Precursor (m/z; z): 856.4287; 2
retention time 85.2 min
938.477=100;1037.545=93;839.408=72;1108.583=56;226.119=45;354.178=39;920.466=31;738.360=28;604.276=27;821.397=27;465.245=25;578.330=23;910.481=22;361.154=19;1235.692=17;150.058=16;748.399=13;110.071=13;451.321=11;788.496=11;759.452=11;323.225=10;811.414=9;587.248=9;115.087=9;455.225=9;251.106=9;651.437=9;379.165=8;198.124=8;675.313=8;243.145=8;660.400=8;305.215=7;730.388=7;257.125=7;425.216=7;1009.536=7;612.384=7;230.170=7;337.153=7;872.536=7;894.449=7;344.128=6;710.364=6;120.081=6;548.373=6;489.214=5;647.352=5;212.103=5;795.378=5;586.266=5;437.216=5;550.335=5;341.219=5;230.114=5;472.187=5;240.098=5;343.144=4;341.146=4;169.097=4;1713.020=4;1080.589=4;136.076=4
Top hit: (+304.21)-C(+57.02)IC(+57.02)TVVAPQQTM
How sure: 0.99
Modifications: a TMTpro tag on the N-terminus, carbamidomethylation on C1 and carbamidomethylation on C3; Molecular formula: C65[13C]7H123N17[15N]2O22S3; Precursor mass error: +0.0 ppm; From protein: Noelin (Olfm1, Q62609); Taxon: Rattus norvegicus; Precursor neutral mass: 1710.843 Da; Peptide ends: one end was not made by the enzyme
Peak assignments:
150.058 → y1
251.106 → y2
379.165 → y3
604.276 → y5
675.313 → y6
465.245 → b1
578.330 → b2
738.360 → b3
839.408 → b4
938.477 → b5
1037.545 → b6
1108.583 → b7
361.154 → y3-H2O
489.214 → y4-H2O
586.266 → y5-H2O
587.248 → y5-NH3
821.397 → b4-H2O
920.466 → b5-H2O
550.335 → a2
710.364 → a3
811.414 → a4
910.481 → a5
1080.589 → a7
169.097 → int. AP
198.124 → int. PQ-CO
212.103 → int. QT-H2O
226.119 → int. PQ
230.114 → int. QT
257.125 → int. QQ
354.178 → int. PQQ
425.216 → int. APQQ
455.225 → int. PQQT
305.215 → intact tag

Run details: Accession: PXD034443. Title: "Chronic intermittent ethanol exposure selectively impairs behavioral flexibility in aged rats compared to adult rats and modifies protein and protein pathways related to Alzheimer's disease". Species of origin: Rattus norvegicus. Recorded for this sample: material: hippocampus; time: young adult (8 weeks old at start); tmt mix: ethanol gavage and water gavage rats; fraction: 3. The peptides come from proteins digested with trypsin. Note that the instrument was Q Exactive HF.